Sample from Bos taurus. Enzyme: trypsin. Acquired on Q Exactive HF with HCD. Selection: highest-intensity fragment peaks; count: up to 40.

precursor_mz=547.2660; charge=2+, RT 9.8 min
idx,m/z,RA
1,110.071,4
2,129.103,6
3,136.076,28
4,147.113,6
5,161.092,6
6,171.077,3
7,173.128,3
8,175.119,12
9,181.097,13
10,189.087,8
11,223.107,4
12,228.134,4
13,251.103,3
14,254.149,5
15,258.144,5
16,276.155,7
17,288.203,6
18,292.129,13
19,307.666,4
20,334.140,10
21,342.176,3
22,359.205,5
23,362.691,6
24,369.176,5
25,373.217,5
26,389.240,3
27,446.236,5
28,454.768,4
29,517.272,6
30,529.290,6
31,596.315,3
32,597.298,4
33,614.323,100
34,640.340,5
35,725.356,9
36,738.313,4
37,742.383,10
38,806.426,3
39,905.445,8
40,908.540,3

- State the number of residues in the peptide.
  Number of residues: 10.

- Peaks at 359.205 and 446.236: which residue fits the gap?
  Spacing 87.031 -> serine (S), residue mass 87.032.

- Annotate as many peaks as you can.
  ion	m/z
y1	175.119
y3	359.205
y4	446.236
y5	517.272
y6	614.323
y6 2+	307.666
y7	742.383
y8	905.445
b2	189.087
y3-NH3	342.176
y6-H2O	596.315
y6-NH3	597.298
y7-NH3	725.356
y7-H2O 2+	362.691
b2-H2O	171.077
b3-H2O	334.140
a2	161.092
internal SY-CO	223.107
internal SY	251.103
internal YQ	292.129
Imm-Y	136.076

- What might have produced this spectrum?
  TSYQPASPSR
How sure: 0.99

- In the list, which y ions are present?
  y1, y3, y4, y5, y6, y7 and y8.

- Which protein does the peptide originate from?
  Tripartite motif-containing protein 29 (TRIM29, A0A3Q1MGC2), residues 483 to 492; the same sequence is also encoded elsewhere (other genes: 1).

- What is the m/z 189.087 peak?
  For m/z 189.087, the assignment is b2: the first 2 residues (TS), charge 1+.